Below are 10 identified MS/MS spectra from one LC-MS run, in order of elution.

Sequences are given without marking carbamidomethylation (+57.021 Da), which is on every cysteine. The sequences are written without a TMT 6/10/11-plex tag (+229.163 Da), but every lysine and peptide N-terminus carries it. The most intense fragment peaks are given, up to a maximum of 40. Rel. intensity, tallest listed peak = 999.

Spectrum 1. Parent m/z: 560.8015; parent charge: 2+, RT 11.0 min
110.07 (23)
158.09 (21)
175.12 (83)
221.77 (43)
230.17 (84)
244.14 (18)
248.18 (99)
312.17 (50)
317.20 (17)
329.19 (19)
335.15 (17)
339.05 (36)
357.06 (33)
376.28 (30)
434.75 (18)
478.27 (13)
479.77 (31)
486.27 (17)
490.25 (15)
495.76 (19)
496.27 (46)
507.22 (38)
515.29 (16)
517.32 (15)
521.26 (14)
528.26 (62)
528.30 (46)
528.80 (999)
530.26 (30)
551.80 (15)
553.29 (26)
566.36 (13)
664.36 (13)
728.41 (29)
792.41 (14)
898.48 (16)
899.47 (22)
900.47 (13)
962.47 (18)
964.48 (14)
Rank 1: SLSM[Oxidation]QPGR
Conf.: 0.90
Competing matches: n/a
Order not fixed by the main ion series: L2-S3, P6-G7
Peak identities: 528.80: prec-CH4SO++, 230.17: cleaved tag, 175.12: y1, 312.17: y3-NH3, 728.41: b5-CH4SO, 158.09: y1-NH3, 329.19: y3, 317.20: b1, 517.32: b3, 551.80: prec-H2O++, 792.41: b5, 664.36: b4

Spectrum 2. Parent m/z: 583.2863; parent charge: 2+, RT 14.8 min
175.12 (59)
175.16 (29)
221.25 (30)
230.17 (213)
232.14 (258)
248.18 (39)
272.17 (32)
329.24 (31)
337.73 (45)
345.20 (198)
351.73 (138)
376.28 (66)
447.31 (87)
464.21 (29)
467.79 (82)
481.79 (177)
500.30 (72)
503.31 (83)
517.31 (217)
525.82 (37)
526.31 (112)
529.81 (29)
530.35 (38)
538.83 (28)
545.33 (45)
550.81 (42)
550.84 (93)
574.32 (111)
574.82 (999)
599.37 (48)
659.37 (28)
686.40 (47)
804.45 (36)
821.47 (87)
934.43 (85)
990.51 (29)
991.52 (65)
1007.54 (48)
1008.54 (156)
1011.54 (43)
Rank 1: VCAVCDGR
Conf.: 0.90
Competing matches: n/a
Order not fixed by the main ion series: C2-V4, C5-D6
Peak identities: 232.14: y2, 230.17: cleaved tag, 934.43: b6, 175.12: y1, 329.24: b1, 659.37: b4

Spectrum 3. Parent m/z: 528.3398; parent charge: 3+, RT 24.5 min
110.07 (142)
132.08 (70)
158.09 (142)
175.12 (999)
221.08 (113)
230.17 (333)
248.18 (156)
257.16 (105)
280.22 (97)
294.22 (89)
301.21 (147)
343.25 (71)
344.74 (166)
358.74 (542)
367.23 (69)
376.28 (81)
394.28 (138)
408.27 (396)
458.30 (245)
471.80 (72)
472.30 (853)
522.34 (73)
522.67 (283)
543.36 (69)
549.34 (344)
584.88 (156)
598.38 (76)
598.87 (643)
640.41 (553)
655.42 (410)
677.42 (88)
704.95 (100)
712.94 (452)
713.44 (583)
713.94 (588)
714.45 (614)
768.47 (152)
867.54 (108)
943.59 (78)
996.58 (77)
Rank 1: KEVQPGVIVR
Conf.: 0.99
Competing matches: n/a
Order not fixed by the main ion series: none
Peak identities: 175.12: y1, 472.30: b4++, 598.87: b7++, 640.41: y6, 358.74: b2++, 655.42: b8++, 408.27: b3++, 549.34: b6++, 230.17: cleaved tag, 522.67: prec-NH3+++, 768.47: y7, 158.09: y1-NH3, 867.54: y8, 257.16: y2-NH3, 704.95: b9++, 294.22: b1++, 943.59: b4, 996.58: y9, 522.34: prec-H2O+++, 367.23: PGVI internal, 543.36: y5

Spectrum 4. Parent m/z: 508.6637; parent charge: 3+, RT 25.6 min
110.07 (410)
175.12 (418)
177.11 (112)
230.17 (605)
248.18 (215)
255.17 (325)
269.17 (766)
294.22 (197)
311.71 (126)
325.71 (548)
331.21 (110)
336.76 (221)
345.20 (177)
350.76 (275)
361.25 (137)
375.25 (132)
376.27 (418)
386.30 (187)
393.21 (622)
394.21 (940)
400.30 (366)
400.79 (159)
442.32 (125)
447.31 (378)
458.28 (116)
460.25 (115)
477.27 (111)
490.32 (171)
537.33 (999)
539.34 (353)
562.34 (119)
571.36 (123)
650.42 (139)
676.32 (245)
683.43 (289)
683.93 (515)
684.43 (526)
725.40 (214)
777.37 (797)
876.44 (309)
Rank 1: KIVYDAK
Conf.: 0.99
Competing matches: n/a
Order not fixed by the main ion series: none
Peak identities: 230.17: cleaved tag, 376.27: y1, 447.31: y2, 400.30: b3++, 539.34: b5++, 350.76: b2++, 725.40: y4, 294.22: b1++, 562.34: y3

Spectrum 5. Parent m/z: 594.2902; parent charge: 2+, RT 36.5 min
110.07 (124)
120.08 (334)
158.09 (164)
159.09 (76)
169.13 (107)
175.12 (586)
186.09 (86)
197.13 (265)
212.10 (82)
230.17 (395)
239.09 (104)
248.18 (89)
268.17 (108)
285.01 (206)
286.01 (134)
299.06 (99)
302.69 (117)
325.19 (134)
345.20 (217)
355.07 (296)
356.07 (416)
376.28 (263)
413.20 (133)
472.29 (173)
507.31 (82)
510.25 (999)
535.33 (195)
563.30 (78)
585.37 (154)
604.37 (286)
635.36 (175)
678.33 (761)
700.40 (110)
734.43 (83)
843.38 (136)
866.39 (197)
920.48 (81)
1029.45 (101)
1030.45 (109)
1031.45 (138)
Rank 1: DFADMGFR
Conf.: 0.98
Competing matches: n/a
Order not fixed by the main ion series: F2-A3, M5-G6
Peak identities: 510.25: y4, 678.33: b4, 175.12: y1, 230.17: cleaved tag, 120.08: imm. F, 345.20: b1, 866.39: b6, 158.09: y1-NH3, 843.38: y7, 563.30: b3

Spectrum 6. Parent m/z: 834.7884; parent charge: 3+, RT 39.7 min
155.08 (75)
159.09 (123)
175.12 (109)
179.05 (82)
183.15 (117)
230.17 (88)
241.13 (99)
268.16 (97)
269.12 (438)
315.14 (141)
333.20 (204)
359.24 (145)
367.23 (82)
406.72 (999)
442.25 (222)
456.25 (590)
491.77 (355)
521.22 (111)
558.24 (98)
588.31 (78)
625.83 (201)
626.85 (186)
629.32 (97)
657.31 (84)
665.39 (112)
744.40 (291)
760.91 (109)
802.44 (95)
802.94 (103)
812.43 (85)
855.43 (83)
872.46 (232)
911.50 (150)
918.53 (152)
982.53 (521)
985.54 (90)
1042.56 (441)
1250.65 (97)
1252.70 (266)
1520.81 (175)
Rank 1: HQGLM[Oxidation]VAPGNPLGIQGVNDLAR
Conf.: 0.99
Competing matches: n/a
Order not fixed by the main ion series: Q2-L4, P8-N10, P11-L12, G16-V17, N18-D19, L20-A21
Peak identities: 406.72: b5++, 456.25: b6++, 982.53: b7, 1042.56: y10, 269.12: PGN internal, 491.77: b7++, 744.40: y7, 1252.70: y12, 872.46: y8, 333.20: b4++, 625.83: b10++, 626.85: y12++, 1520.81: y15, 918.53: b7-CH4SO, 911.50: b6, 359.24: y3, 665.39: b4, 175.12: y1, 760.91: y15++, 268.16: VAP internal, 1250.65: b10, 985.54: y9, 230.17: cleaved tag, 812.43: b5, 855.43: y8-NH3, 367.23: b1, 588.31: y5, 155.08: PG internal

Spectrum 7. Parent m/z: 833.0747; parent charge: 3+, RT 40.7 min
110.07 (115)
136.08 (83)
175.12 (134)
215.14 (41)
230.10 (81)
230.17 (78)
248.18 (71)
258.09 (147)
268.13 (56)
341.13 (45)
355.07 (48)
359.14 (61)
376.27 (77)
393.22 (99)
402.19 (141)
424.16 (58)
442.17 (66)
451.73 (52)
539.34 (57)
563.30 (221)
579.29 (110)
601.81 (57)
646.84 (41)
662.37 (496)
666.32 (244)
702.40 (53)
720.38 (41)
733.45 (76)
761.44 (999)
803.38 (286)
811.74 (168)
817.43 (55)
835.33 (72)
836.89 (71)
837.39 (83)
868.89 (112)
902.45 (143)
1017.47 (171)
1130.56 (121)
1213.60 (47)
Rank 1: GFEVVPCTTM[Oxidation]LDVHSGEAFR
Conf.: 0.99
Competing matches: n/a
Order not fixed by the main ion series: G1-E3, P6-M10, G16-E17, A18-F19
Peak identities: 761.44: b5, 662.37: b4, 803.38: y7, 666.32: y6, 563.30: b3, 1017.47: y9, 811.74: prec-CH4SO+++, 258.09: PC internal, 902.45: y8, 402.19: y7++, 175.12: y1, 1130.56: y10, 110.07: imm. H, 868.89: y15++, 579.29: y5, 393.22: y3, 837.39: y15-CH4SO++ isotope, 230.10: PC-CO internal, 230.17: cleaved tag, 733.45: a5, 836.89: y15-CH4SO++, 359.14: PCT internal, 451.73: y8++, 1213.60: y11-CH4SO, 341.13: PCT-H2O internal

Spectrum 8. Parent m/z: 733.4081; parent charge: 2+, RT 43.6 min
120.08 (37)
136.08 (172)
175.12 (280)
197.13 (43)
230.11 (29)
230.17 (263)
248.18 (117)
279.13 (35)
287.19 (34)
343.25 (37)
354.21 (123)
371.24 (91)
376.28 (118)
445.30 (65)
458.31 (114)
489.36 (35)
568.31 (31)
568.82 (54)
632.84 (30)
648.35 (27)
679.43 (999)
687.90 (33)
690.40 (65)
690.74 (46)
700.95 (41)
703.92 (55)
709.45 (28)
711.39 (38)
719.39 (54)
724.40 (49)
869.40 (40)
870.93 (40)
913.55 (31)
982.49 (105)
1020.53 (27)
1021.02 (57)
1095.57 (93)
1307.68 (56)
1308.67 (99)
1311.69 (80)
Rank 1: GSSFTCLIPVR
Conf.: 0.99
Competing matches: n/a
Order not fixed by the main ion series: S2-C6, P9-V10
Peak identities: 175.12: y1, 230.17: cleaved tag, 354.21: y3-NH3, 982.49: b7, 1095.57: b8, 371.24: y3, 724.40: prec-H2O++, 869.40: b6, 120.08: imm. F, 287.19: b1

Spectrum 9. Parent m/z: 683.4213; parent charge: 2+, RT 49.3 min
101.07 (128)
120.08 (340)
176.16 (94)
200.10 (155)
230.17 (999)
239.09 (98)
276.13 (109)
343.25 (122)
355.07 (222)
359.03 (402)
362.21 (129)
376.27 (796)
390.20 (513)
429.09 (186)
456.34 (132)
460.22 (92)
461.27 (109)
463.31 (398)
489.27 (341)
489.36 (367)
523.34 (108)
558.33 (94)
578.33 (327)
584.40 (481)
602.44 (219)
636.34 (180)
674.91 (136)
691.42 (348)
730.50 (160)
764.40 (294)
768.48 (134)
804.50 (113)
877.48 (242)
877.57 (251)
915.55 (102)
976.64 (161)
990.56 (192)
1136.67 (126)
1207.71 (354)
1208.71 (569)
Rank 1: CVFQLLK
Conf.: 0.99
Competing matches: n/a
Order not fixed by the main ion series: none
Peak identities: 230.17: cleaved tag, 376.27: y1, 390.20: b1, 489.36: y2, 489.27: b2, 120.08: imm. F, 764.40: b4, 877.57: y5, 877.48: b5, 602.44: y3, 990.56: b6, 636.34: b3, 976.64: y6, 730.50: y4, 674.91: prec-NH3++, 362.21: a1, 101.07: imm. Q, 276.13: FQ internal, 461.27: a2
Further peaks fit a co-eluting peptide: LLQPSFQAQIIDSK, charge 3, m/z 682.74; its peaks: 456.34: b2, 463.31: y2, 578.33: y3, 584.40: b3, 691.42: y4, 768.48: b5, 804.50: y5, 915.55: b6

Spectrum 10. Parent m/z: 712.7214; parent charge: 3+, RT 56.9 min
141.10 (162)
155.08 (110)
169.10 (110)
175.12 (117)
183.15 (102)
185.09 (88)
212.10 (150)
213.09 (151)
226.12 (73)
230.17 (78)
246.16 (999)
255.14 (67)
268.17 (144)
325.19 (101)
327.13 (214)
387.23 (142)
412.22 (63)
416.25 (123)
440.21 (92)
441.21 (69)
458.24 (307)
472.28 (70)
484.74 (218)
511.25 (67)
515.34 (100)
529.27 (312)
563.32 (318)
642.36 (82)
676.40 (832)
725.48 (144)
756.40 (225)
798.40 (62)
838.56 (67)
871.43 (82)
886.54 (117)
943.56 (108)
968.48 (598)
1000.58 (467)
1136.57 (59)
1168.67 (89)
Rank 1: WFLPLGGPAPDNLAPDAR
Conf.: 0.99
Competing matches: n/a
Order not fixed by the main ion series: P4-L5, P8-A9, P15-D16
Peak identities: 246.16: y2, 676.40: b3, 968.48: y9, 1000.58: b7, 563.32: b2, 529.27: y5, 458.24: y4, 756.40: y7, 484.74: y9++, 327.13: PDN internal, 141.10: PA-CO internal, 213.09: PD internal, 212.10: GGP internal, 268.17: PLG internal, 416.25: b1, 886.54: b5, 175.12: y1, 155.08: GP internal, 169.10: PA internal, 943.56: b6, 325.19: PLGG internal, 440.21: PDNL internal, 1168.67: b9, 185.09: PD-CO internal, 871.43: y8, 642.36: y6, 230.17: cleaved tag, 226.12: GPA internal, 441.21: y4-NH3, 511.25: y10-H2O++, 1136.57: y11

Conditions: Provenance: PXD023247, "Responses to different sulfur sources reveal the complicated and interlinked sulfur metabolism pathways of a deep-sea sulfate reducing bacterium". The specimen is from Oceanidesulfovibrio marinus. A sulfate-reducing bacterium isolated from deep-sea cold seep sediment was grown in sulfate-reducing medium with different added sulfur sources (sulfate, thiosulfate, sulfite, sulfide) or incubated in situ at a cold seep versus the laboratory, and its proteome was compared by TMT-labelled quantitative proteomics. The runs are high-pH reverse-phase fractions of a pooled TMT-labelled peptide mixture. Sample conditions: run type: fraction series; strain: CS1; material: cells. The proteins had been digested by trypsin. Instrument = Q Exactive Plus; fragmentation = HCD.